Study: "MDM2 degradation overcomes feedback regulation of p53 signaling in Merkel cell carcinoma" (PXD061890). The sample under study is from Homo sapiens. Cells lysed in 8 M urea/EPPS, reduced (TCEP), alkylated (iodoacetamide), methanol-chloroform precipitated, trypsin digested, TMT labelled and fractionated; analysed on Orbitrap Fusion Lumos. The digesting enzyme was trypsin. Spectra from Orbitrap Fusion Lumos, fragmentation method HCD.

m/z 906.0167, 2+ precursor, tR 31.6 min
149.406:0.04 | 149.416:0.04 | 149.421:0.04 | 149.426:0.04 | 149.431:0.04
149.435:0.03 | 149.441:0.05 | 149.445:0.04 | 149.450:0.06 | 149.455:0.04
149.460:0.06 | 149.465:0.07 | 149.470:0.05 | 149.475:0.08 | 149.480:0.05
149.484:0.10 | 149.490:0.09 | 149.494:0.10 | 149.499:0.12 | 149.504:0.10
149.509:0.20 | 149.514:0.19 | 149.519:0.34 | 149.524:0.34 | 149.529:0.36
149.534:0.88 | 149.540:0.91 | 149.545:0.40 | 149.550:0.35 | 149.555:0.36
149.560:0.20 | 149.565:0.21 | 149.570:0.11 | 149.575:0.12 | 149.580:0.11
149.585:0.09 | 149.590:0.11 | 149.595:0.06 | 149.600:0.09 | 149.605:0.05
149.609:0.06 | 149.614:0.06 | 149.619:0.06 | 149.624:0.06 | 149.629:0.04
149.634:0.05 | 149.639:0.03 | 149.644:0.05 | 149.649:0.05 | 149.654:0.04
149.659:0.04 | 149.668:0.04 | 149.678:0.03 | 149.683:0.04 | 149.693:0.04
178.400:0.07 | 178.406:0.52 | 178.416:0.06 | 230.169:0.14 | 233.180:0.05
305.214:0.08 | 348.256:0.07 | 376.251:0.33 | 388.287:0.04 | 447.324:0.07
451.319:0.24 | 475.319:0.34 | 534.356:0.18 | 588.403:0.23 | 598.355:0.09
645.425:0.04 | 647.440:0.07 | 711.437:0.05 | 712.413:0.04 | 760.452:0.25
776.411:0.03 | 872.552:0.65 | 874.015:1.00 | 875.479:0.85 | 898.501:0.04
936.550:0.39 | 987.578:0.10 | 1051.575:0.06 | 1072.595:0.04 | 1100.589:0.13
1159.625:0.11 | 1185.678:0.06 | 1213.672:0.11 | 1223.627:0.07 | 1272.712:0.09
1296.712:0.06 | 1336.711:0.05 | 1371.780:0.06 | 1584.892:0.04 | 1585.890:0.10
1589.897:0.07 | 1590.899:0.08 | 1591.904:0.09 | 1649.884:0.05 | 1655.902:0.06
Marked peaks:
  451.32 y1
  598.36 y2
  711.44 y3
  936.55 y5
  1051.58 y6
  1223.63 y8
  1336.71 y9
  376.25 b1
  475.32 b2
  588.40 b3
  645.43 b4
  760.45 b5
  875.48 b6
  1100.59 b8
  1213.67 b9
  534.36 y2-CH4SO
  647.44 y3-CH4SO
  872.55 y5-CH4SO
  987.58 y6-CH4SO
  1159.63 y8-CH4SO
  1272.71 y9-CH4SO
  1371.78 y10-CH4SO
  1296.71 b10-CH4SO
  348.26 a1
  447.32 a2
  1072.60 a8
  1185.68 a9
  874.02 precursor-CH4SO^2+
  305.21 whole tag
Matches:
  [TMTpro]-AVLGDDPQLM[Oxidation]K[TMTpro], 0.99
Chemical formula: C67[13C]14H137N15[15N]4O24S | Precursor error: +1.8 ppm | Intensity explained: 40% | Cleavages seen: 9 of 10 | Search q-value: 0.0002 | Protein match: TAF6-like RNA polymerase II p300/CBP-associated factor-associated factor 65 kDa subunit 6L (TAF6L, Q9Y6J9) | Precursor neutral mass: 1810.019 Da | Residues whose order the peaks leave open: P7-Q8